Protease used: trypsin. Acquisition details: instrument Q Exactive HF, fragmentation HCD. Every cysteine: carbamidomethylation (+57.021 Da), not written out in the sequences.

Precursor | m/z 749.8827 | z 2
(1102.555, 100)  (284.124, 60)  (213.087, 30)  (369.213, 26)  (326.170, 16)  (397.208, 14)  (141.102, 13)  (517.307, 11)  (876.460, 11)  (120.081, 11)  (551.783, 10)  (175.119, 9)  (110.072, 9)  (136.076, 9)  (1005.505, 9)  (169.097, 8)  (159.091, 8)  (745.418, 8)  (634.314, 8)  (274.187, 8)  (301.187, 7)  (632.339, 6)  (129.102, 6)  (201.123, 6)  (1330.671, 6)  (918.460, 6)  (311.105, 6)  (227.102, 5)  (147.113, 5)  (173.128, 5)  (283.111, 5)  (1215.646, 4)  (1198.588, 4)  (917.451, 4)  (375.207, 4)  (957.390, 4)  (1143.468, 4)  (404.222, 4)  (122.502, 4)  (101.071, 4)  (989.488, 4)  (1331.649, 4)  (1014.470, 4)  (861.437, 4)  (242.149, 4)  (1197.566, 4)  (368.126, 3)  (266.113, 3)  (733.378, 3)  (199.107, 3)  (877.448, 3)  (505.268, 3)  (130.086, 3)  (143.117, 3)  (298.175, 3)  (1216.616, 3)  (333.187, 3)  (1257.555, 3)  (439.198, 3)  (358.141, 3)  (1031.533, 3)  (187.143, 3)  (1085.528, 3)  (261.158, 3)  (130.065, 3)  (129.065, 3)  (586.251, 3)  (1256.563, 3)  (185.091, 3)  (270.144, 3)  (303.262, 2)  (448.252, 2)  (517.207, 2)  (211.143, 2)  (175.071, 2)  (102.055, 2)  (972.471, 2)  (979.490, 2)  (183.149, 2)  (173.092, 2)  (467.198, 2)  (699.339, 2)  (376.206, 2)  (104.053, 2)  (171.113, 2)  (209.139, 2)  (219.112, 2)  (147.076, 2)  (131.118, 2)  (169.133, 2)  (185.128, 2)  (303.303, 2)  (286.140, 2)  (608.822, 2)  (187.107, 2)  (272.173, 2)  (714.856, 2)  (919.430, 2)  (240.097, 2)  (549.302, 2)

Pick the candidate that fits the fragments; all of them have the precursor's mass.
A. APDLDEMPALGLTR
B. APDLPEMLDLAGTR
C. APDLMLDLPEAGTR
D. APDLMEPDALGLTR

B, which is APDLPEMLDLAGTR. Matched fragment ions of the b and y series: 8 for A, 15 for B, 10 for C and 9 for D.

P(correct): 0.99
Marked peaks:
101.071 → internal AG-CO
102.055 → Imm-E
104.053 → Imm-M
129.065 → internal AG
141.102 → a2
169.097 → b2
175.119 → y1
183.149 → internal LP-CO
185.091 → internal PD-CO
185.128 → internal LA
199.107 → internal PE-CO
211.143 → internal LP
213.087 → internal PD
227.102 → internal PE
242.149 → internal LAG
266.113 → b3-H2O
284.124 → b3
326.170 → internal PDL
333.187 → y3
358.141 → internal PEM
369.213 → a4
397.208 → b4
404.222 → y4
517.307 → y5
551.783 → y10++
586.251 → internal PEMLD
632.339 → y6
699.339 → internal PEMLDL
745.418 → y7
876.460 → y8
1005.505 → y9
1085.528 → y10-NH3
1102.555 → y10
1215.646 → y11
1330.671 → y12